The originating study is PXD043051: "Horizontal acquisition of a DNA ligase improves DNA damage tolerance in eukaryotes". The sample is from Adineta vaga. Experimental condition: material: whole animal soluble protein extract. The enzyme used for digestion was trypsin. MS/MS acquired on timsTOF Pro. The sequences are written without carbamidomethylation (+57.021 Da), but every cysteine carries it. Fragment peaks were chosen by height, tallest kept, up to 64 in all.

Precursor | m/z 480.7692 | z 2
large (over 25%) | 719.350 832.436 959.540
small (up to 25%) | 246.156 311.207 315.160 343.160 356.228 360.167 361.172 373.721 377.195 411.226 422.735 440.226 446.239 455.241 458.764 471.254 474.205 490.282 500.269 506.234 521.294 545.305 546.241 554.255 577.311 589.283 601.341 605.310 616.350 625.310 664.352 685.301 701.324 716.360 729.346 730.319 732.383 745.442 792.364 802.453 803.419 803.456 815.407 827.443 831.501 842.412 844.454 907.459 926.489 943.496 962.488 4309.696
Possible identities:
1) KINDLMAR - 99%
PTMs: none
Chemical formula: C40H73N13O12S
Precursor mass error: +1.7 ppm
Intensity explained: 64%
Backbone bonds with an ion: 6 of 7
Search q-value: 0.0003
Stretches of unproven order: A7-R8
Labelled peaks: 246.156 is y2 | 343.160 is internal IND | 356.228 is b3 | 360.167 is y3-NH3 | 377.195 is y3 | 471.254 is b4 | 474.205 is internal NDLM | 490.282 is y4 | 605.310 is y5 | 719.350 is y6 | 815.407 is y7-NH3 | 832.436 is y7